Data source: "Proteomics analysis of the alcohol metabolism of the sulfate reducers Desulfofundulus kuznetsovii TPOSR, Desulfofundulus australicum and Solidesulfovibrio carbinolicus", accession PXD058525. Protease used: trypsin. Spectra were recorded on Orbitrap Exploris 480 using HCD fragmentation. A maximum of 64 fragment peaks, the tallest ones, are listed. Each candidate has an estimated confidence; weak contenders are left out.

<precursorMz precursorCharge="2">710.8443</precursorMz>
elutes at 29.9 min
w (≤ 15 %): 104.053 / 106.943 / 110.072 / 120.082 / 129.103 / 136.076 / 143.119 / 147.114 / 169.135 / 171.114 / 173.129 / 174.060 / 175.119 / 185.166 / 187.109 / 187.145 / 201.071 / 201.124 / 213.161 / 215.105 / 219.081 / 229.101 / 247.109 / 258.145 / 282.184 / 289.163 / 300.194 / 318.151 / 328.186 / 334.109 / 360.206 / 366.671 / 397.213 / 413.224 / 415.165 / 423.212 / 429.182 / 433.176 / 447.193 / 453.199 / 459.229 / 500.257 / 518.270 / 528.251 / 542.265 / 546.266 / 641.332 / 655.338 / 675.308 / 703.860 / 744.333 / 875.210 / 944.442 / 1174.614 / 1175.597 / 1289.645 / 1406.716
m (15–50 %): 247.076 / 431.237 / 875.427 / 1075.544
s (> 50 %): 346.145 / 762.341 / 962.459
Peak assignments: 175.119 -> y1 +R, 289.163 -> y3 +GG, 431.237 -> y5 +AA, 675.308 -> y7 +ED, 762.341 -> y8 +S, 962.459 -> y10 +SI, 1075.544 -> y11 +I, 1174.614 -> y12 +V, 1289.645 -> y13 +D, 247.076 -> b2 +MD, 346.145 -> b3 +V, 459.229 -> b4 +I, 546.266 -> b5 +S, 875.427 -> b8 +ISE, 744.333 -> y8-H2O, 944.442 -> y10-H2O, 528.251 -> b5-H2O, 641.332 -> b6-H2O, 219.081 -> a2, 318.151 -> a3, 518.270 -> a5, 173.129 -> internal-IS-CO, 185.166 -> internal-VI-CO, 187.109 -> internal-DV-CO, 201.124 -> internal-IS, 213.161 -> internal-VI, 215.105 -> internal-DV, 282.184 -> internal-VIS-H2O, 300.194 -> internal-VIS, 328.186 -> internal-DVI, 104.053 -> immonium M
Possible identities: {"MDVISISEDAAGGR": "confident"}
PTMs: none | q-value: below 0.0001 | Source protein: Ribosome hibernation promoting factor (raiA, A0A4P6HMN9) | Location: 107-120 | Neutral mass: 1419.674 Da | Stretches of unproven order: none